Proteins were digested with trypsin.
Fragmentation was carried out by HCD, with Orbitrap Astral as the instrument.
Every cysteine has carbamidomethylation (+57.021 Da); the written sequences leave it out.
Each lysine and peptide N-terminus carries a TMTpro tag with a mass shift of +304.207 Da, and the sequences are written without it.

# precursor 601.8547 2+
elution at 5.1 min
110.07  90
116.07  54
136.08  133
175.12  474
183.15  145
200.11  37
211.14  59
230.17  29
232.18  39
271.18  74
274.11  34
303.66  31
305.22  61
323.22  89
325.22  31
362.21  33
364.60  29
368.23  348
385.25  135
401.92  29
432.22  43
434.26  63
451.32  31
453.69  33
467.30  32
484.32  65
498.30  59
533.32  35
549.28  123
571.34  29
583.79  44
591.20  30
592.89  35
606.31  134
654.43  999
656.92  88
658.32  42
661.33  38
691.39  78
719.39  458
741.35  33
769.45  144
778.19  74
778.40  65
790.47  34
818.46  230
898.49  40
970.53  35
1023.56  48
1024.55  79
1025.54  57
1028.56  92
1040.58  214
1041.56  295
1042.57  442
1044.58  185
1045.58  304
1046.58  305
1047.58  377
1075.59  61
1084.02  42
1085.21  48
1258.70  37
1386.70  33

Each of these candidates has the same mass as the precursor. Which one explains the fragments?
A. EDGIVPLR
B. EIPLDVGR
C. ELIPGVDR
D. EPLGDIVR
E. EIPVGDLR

A - EDGIVPLR.

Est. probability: 0.99
Annotated peaks:
175.12 y1 +R
385.25 y3 +PL
484.32 y4 +V
654.43 y6 +GI
769.45 y7 +D
434.26 b1 +E
549.28 b2 +D
606.31 b3 +G
719.39 b4 +I
818.46 b5 +V
271.18 y2-NH3
368.23 y3-NH3
467.30 y4-NH3
183.15 int(PL-CO)
211.14 int(PL)
305.22 whole tag